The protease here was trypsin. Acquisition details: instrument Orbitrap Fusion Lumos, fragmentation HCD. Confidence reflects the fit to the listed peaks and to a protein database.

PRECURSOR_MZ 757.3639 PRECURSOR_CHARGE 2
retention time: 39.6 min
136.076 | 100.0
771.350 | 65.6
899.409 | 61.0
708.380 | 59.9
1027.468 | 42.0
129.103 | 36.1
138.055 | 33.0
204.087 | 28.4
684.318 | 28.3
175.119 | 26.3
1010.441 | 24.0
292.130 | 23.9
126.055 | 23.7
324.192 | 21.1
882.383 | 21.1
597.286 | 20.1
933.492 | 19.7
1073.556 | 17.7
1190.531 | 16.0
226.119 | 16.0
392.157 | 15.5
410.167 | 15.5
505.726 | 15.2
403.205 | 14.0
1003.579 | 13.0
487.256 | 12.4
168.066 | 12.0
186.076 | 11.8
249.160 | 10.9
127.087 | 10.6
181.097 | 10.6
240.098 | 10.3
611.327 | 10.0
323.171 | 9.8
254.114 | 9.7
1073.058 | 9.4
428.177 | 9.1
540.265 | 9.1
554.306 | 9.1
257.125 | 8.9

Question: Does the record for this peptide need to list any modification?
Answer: Yes. Mods: cyclisation to pyroglutamate on the N-terminus.

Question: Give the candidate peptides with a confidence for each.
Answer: (-17.03)-QVLYQQSSGHNNR
How sure: 0.99
Close rivals: nothing close

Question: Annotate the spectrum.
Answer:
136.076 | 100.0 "immonium Y"
771.350 | 65.6 "y7"
899.409 | 61.0 "y8"
708.380 | 59.9 "unknown"
1027.468 | 42.0 "y9"
129.103 | 36.1 "unknown"
138.055 | 33.0 "unknown"
204.087 | 28.4 "unknown"
684.318 | 28.3 "y6"
175.119 | 26.3 "y1"
1010.441 | 24.0 "y9-NH3"
292.130 | 23.9 "YQ internal"
126.055 | 23.7 "unknown"
324.192 | 21.1 "b3"
882.383 | 21.1 "y8-NH3"
597.286 | 20.1 "y5"
933.492 | 19.7 "unknown"
1073.556 | 17.7 "unknown"
1190.531 | 16.0 "y10"
226.119 | 16.0 "unknown"
392.157 | 15.5 "unknown"
410.167 | 15.5 "unknown"
505.726 | 15.2 "y9-NH3++"
403.205 | 14.0 "y3"
1003.579 | 13.0 "unknown"
487.256 | 12.4 "b4"
168.066 | 12.0 "unknown"
186.076 | 11.8 "unknown"
249.160 | 10.9 "unknown"
127.087 | 10.6 "unknown"
181.097 | 10.6 "unknown"
240.098 | 10.3 "unknown"
611.327 | 10.0 "unknown"
323.171 | 9.8 "unknown"
254.114 | 9.7 "unknown"
1073.058 | 9.4 "unknown"
428.177 | 9.1 "unknown"
540.265 | 9.1 "y4"
554.306 | 9.1 "unknown"
257.125 | 8.9 "QQ internal"

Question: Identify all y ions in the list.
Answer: y1, y3, y4, y5, y6, y7, y8, y9 and y10.